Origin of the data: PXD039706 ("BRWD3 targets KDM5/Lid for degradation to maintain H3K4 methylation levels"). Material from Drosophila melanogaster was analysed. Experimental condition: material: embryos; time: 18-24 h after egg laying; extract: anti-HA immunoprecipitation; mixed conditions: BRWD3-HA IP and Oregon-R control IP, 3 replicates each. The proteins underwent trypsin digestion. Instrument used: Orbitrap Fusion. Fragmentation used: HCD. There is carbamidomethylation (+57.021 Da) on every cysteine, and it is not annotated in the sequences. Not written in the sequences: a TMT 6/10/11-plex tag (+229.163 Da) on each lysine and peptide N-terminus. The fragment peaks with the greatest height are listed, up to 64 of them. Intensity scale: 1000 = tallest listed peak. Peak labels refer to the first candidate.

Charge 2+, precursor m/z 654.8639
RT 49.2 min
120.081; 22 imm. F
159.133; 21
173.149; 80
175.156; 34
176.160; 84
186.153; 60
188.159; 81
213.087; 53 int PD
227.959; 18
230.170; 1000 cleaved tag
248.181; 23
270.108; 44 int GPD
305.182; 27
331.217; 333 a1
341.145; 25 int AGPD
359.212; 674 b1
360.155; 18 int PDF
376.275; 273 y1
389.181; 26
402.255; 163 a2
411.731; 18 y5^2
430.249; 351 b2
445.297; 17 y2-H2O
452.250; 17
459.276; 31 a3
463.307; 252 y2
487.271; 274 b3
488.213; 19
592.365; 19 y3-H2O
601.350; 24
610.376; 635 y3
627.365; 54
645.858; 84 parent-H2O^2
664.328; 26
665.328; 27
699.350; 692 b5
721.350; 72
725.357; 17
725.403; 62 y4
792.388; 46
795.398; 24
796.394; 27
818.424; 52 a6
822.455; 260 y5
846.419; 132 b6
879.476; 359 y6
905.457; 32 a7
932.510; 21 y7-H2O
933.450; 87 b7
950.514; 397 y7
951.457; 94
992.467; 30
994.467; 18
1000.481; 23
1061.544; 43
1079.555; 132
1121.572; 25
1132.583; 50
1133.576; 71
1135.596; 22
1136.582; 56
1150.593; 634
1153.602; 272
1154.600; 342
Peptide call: EAGPDFSK
Estimated confidence: confident
Formula: C53[13C]8H95N11[15N]2O18 | Backbone bonds with an ion: 7 of 7 | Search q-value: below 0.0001 | Protein: Apolipophorins (apolpp, Q9V496) | Precursor neutral mass: 1307.713 Da | Residues the ladder does not order: none